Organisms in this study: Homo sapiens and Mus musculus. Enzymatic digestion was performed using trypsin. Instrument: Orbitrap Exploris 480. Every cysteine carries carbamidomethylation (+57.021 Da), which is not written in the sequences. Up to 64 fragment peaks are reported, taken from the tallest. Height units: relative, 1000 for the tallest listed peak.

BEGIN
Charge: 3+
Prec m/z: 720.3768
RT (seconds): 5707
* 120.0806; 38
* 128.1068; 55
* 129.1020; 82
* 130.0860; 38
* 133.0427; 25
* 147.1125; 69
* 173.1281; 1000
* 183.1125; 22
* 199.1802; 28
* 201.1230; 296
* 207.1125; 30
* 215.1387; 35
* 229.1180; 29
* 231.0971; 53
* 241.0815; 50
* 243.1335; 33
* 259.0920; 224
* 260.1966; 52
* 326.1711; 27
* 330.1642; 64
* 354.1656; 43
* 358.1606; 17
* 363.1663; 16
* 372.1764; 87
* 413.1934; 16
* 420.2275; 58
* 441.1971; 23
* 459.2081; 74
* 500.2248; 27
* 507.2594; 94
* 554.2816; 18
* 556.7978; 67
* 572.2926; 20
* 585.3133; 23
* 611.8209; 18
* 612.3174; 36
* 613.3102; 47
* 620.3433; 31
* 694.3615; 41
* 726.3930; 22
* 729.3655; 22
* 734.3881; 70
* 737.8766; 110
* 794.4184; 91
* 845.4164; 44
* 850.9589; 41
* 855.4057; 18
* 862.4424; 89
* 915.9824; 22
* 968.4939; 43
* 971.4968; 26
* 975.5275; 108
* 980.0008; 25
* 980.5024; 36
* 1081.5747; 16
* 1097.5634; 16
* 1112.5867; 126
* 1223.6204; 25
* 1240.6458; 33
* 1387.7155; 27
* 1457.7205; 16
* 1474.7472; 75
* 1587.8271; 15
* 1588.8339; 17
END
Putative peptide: TVEEIISFQHLQNLSCLK
Assignment confidence: confident, 99%
Modified residues: only the fixed ones | Elemental formula: C95H155N25O30S | Theoretical neutral mass: 2158.1092 Da | Precursor mass error: -0.3 ppm | Explained intensity: 92% | Species: Homo sapiens | Neutral mass: 2158.109 Da | Order not fixed by the main ion series: T1-V2
Matched peaks:
immonium F 120.0806
y1-H2O 129.1020
y1-NH3 130.0860
immonium C(cam) 133.0427
y1 147.1125
a2 173.1281
b2-H2O 183.1125
b2 201.1230
internal EI-CO 215.1387
internal VE 229.1180
internal EE-CO 231.0971
internal EE-H2O 241.0815
internal EI 243.1335
internal EE 259.0920
y2 260.1966
b3 330.1642
internal EEI-H2O 354.1656
internal VEE 358.1606
internal SFQ 363.1663
internal EEI 372.1764
internal FQH 413.1934
y3 420.2275
b4-H2O 441.1971
b4 459.2081
internal SFQH 500.2248
y4 507.2594
b5-H2O 554.2816
y9^2+ 556.7978
b5 572.2926
y10-H2O^2+ 611.8209
y10-NH3^2+ 612.3174
y5 620.3433
y11^2+ 694.3615
y12-NH3^2+ 729.3655
y6 734.3881
y12^2+ 737.8766
y13^2+ 794.4184
y7-NH3 845.4164
y14^2+ 850.9589
y7 862.4424
y16-NH3^2+ 971.4968
y8 975.5275
y16^2+ 980.0008
y16^2+ iso1 980.5024
y9 1112.5867
y10-NH3 1223.6204
y10 1240.6458
y11 1387.7155
y12-NH3 1457.7205
y12 1474.7472
y13 1587.8271
y13 iso1 1588.8339